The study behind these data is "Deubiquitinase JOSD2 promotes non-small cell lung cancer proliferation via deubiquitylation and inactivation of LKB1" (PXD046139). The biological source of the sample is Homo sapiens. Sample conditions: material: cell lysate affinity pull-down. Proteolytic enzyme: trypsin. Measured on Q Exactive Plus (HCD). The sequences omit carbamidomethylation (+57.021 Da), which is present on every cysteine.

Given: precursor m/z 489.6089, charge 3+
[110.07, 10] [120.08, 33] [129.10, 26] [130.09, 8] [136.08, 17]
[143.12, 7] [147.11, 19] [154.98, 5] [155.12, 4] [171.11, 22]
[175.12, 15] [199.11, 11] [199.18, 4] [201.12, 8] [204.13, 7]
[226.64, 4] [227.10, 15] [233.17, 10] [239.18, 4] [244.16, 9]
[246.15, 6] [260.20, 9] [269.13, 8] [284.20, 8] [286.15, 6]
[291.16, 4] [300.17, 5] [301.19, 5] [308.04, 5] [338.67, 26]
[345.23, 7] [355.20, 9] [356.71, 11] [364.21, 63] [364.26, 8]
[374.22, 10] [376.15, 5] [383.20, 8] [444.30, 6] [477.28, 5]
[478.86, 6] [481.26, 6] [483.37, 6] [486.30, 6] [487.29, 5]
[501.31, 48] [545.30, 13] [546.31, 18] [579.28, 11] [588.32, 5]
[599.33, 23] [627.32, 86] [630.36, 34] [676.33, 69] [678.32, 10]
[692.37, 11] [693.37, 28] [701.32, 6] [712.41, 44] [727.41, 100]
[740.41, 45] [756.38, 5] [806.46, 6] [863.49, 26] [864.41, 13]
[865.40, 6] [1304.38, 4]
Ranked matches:
1. ERPPFIPEGVVAR (99%)
Modified residues: none
Molecular formula: C67H107N19O18
Calculated monoisotopic mass: 1465.8041 Da
Explained intensity: 55%
Backbone bonds with an ion: 10 of 12
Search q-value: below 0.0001
Species: Homo sapiens
Neutral mass: 1465.805 Da
Order not shown by the fragments: E1-R2, P4-F5
Assigned peaks: {"120.08": "imm. F", "143.12": "int VA-CO", "171.11": "int VA", "175.12": "y1", "199.11": "int PE-CO", "227.10": "int PE", "246.15": "y2", "269.13": "b2-NH3", "286.15": "b2", "345.23": "y3", "355.20": "a3", "364.21": "y7^2", "383.20": "b3", "444.30": "y4", "501.31": "y5", "599.33": "a5", "627.32": "b5", "630.36": "y6", "712.41": "a6", "727.41": "y7", "740.41": "b6"}